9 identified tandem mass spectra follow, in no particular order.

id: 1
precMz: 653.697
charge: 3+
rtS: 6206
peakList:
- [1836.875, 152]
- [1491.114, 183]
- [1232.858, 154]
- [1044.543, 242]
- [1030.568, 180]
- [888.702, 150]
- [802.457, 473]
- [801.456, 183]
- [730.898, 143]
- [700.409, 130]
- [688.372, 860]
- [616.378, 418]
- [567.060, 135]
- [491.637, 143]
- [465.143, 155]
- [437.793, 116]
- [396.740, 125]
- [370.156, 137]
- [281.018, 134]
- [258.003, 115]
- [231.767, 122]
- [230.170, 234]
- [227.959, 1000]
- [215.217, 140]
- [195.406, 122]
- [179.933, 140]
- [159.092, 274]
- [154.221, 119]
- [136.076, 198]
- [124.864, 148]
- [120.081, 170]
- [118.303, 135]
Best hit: (tmt)-ELTDLQDLWSGIALR, very likely, 90%
Interpreted peaks: {"688.372": "b4", "802.457": "y7", "616.378": "y6", "159.092": "imm. W", "1044.543": "b7", "230.170": "tag ion", "801.456": "b5", "1030.568": "y9"}

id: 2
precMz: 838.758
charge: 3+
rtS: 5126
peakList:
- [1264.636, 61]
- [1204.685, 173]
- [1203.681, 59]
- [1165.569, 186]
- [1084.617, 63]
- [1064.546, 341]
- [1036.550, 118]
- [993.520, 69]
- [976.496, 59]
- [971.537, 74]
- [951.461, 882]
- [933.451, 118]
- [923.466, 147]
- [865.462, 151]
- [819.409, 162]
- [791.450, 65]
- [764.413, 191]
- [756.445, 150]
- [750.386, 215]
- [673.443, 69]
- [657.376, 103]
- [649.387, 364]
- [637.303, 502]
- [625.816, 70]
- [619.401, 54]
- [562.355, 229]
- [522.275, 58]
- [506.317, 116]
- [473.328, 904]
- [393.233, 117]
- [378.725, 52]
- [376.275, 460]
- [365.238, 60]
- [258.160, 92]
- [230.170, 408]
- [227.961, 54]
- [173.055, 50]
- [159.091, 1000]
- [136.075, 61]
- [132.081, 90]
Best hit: (tmt)-YEDISNIWVGDQTDSWK(tmt), near certain, 99%
Interpreted peaks: {"159.091": "imm. W", "951.461": "b6", "637.303": "b3", "376.275": "y1", "230.170": "tag ion", "649.387": "y3", "1064.546": "b7", "562.355": "y2", "750.386": "b4", "764.413": "y4", "1165.569": "y8", "819.409": "b5-18", "865.462": "y5", "923.466": "a6", "933.451": "b6-18", "1036.550": "a7", "393.233": "b1", "993.520": "y6", "1264.636": "y9", "136.075": "imm. Y", "365.238": "a1", "976.496": "y6-17", "522.275": "b2", "173.055": "internal GD"}

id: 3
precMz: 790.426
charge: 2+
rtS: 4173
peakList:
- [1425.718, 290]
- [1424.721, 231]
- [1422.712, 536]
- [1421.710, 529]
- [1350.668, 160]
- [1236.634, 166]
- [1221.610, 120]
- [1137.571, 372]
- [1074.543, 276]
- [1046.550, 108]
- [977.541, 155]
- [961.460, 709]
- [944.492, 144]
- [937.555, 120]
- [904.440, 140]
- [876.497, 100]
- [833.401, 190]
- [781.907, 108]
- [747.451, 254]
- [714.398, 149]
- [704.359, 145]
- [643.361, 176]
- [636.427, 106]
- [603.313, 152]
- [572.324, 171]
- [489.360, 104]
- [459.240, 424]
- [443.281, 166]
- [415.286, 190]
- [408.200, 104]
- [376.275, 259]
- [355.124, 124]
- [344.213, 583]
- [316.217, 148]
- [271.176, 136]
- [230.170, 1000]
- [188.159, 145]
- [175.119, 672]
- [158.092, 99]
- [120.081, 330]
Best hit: (tmt)-NVC(cam)TEAGLFAIR, near certain, 99%
Interpreted peaks: {"230.170": "tag ion", "961.460": "b7", "175.119": "y1", "344.213": "b1", "1137.571": "y10", "120.081": "imm. F", "1074.543": "b8", "747.451": "y7", "833.401": "b5", "415.286": "a2", "1236.634": "y11", "443.281": "b2", "977.541": "y9", "603.313": "b3", "316.217": "a1", "704.359": "b4", "904.440": "b6", "271.176": "y2-17", "1221.610": "b9", "1046.550": "a8", "781.907": "precursor-17(2+)", "876.497": "y8", "158.092": "y1-17"}

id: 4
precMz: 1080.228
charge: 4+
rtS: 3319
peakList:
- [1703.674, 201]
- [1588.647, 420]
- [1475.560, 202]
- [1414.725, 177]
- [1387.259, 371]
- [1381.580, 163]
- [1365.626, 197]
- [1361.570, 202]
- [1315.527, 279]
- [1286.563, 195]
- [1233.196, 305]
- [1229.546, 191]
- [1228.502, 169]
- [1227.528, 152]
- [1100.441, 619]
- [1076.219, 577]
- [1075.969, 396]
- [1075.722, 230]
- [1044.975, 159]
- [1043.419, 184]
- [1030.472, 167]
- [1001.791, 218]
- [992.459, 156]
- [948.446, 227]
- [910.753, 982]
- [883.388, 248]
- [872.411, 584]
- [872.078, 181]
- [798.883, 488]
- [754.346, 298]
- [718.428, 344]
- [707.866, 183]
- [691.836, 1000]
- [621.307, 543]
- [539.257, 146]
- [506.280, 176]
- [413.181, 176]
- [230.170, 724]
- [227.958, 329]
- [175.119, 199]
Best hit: (tmt)-FEDK(tmt)C(cam)EDVDEC(cam)K(tmt)EQDDLC(cam)SQGC(cam)ENTSGGYR, near certain, 99%
Interpreted peaks: {"691.836": "b7(2+)", "910.753": "b16(3+)", "230.170": "tag ion", "1100.441": "y10", "872.411": "b15(3+)", "1076.219": "precursor-17(4+) iso1", "621.307": "b3", "798.883": "b9(2+)", "1588.647": "y14", "1075.969": "precursor-17(4+)", "1233.196": "y27(3+)", "754.346": "y7", "1315.527": "y12", "883.388": "y8", "1075.722": "precursor-18(4+)", "948.446": "b17(3+)", "1001.791": "b18(3+)", "1475.560": "y13", "1361.570": "y21(2+)", "1703.674": "y15", "175.119": "y1", "1365.626": "b16(2+)", "1043.419": "y9", "506.280": "b2", "1228.502": "y11", "539.257": "y5"}

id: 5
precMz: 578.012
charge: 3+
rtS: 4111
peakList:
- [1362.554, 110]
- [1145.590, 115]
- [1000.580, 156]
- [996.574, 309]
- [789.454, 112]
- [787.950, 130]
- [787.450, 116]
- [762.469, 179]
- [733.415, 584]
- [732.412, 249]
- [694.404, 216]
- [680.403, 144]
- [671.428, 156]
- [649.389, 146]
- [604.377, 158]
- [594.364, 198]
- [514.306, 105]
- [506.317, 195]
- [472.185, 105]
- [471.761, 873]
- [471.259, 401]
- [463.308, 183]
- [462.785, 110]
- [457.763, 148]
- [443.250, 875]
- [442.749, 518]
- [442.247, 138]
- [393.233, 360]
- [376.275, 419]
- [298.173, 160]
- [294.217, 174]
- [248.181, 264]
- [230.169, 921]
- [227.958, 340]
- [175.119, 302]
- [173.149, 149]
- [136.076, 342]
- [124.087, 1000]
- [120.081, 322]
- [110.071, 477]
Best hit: (tmt)-K(tmt)IC(cam)EVVAEVAR, very likely, 90%
Interpreted peaks: {"230.169": "tag ion", "175.119": "y1", "694.404": "b8(2+)", "594.364": "b6(2+)", "294.217": "b1(2+)", "1145.590": "y10"}

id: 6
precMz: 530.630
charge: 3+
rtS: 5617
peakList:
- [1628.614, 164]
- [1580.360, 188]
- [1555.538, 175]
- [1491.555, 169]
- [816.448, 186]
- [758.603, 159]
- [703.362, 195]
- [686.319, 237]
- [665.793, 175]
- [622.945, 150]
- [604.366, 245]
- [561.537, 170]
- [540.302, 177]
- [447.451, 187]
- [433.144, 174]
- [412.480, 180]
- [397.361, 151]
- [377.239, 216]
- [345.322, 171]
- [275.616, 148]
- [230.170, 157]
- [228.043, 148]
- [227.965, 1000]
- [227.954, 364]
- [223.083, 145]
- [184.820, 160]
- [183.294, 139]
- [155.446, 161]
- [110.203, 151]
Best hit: (tmt)-FYYLMIQLNR, very likely, 90%
Interpreted peaks: {"377.239": "b1", "703.362": "b3", "816.448": "b4", "540.302": "b2", "230.170": "tag ion"}

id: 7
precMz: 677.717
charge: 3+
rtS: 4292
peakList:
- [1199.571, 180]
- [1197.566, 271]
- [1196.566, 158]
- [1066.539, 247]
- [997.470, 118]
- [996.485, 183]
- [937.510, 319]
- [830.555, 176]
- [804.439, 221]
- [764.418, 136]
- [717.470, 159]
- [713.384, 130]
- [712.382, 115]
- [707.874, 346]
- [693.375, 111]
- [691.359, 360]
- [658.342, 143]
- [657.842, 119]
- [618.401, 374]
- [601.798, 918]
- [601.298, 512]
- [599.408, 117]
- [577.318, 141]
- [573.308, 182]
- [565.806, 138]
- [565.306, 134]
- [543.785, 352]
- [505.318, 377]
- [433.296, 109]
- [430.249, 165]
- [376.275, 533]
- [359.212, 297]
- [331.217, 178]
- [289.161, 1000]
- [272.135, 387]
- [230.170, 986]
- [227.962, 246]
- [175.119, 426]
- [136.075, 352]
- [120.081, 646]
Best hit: (tmt)-EVDRLEDDLVLEK(tmt), near certain, 98%
Interpreted peaks: {"230.170": "tag ion", "376.275": "y1", "601.298": "b8(2+)", "505.318": "y2", "618.401": "y3", "543.785": "b7(2+)", "359.212": "b1", "573.308": "b3", "331.217": "a1", "830.555": "y5", "717.470": "y4", "658.342": "b9(2+) iso1", "657.842": "b9(2+)", "712.382": "b4-17"}

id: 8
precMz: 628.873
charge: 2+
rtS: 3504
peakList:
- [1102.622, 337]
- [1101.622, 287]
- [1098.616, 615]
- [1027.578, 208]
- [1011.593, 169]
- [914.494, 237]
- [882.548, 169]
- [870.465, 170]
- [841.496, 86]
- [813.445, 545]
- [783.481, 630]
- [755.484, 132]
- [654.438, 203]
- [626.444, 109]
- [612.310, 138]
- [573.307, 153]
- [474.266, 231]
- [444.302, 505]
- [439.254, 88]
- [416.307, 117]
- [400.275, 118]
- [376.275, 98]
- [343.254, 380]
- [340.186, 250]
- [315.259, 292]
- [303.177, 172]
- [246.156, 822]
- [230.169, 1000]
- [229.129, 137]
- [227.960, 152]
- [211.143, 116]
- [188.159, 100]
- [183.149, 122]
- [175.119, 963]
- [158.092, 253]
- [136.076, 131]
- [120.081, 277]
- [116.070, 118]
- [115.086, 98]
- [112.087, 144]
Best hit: (tmt)-LTPLEVEAR, near certain, 99%
Interpreted peaks: {"230.169": "tag ion", "175.119": "y1", "246.156": "y2", "783.481": "b5", "813.445": "y7", "444.302": "b2", "343.254": "b1", "315.259": "a1", "158.092": "y1-17", "340.186": "internal PLE", "914.494": "y8", "474.266": "y4", "654.438": "b4", "1011.593": "b7", "882.548": "b6", "112.087": "imm. R-17", "229.129": "y2-17", "755.484": "a5", "183.149": "internal PL-28", "416.307": "a2", "211.143": "internal PL", "626.444": "a4", "439.254": "internal PLEV"}

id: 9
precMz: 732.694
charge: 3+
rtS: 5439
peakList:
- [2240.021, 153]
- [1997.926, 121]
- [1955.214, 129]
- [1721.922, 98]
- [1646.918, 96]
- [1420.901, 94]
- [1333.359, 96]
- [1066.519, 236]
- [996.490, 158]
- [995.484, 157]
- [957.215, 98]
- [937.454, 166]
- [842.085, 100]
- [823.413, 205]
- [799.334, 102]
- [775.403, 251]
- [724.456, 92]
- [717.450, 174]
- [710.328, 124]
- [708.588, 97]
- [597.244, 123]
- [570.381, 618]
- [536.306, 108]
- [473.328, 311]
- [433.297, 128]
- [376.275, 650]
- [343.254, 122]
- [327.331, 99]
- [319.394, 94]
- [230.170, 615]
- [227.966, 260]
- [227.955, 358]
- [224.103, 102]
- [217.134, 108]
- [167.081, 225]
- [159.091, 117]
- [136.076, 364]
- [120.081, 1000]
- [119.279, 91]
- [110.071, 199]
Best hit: (tmt)-IWMDYGAFMTSQC(cam)K(tmt), very likely, 90%
Interpreted peaks: {"120.081": "imm. F", "376.275": "y1", "230.170": "tag ion", "136.076": "imm. Y", "775.403": "b4", "1066.519": "b7", "996.490": "b6 iso1", "995.484": "b6", "343.254": "b1", "159.091": "imm. W", "536.306": "y2"}

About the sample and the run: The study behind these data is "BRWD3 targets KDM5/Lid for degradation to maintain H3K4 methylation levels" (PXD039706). Sample organism: Drosophila melanogaster. The sample: material: embryos; time: 18-24 h after egg laying; extract: anti-HA immunoprecipitation; mixed conditions: BRWD3-HA IP and Oregon-R control IP, 3 replicates each. Digested with trypsin. Spectra were recorded on Orbitrap Fusion using HCD fragmentation.